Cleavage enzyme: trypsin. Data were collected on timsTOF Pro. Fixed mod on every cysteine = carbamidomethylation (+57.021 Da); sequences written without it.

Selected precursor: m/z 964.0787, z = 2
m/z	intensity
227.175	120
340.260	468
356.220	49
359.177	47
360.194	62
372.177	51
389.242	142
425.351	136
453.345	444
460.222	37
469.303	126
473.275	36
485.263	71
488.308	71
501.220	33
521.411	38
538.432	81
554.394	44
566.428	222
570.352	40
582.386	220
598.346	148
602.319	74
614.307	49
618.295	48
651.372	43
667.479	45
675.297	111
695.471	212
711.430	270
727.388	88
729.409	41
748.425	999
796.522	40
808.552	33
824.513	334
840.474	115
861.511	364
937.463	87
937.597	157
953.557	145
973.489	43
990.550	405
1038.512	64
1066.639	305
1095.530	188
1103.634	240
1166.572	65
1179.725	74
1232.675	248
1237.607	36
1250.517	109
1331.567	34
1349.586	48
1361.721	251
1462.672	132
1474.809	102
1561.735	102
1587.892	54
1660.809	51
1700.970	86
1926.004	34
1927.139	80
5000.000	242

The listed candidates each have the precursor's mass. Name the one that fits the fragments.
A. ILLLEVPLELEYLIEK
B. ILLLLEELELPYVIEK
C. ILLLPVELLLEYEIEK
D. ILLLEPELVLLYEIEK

Result: B, ILLLLEELELPYVIEK.

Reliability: 99%
Assigned peaks:
748.43,y6
340.26,b3
453.35,b4
990.55,y8
861.51,y7
824.51,b7
1066.64,b9
1361.72,y11
1232.68,y10
1103.63,y9
566.43,b5
695.47,b6
937.60,b8
389.24,y3
425.35,a4
469.30,int. LLLE
227.18,b2
1474.81,y12
1700.97,y14
538.43,a5
1927.14,p
1179.73,b10
602.32,int. PYVIE
485.26,int. LLEE
488.31,y4
360.19,int. PYV
1587.89,y13
372.18,int. LEE
356.22,int. LLE
667.48,a6
651.37,y5
796.52,a7
473.28,int. LPYV
501.22,int. EELE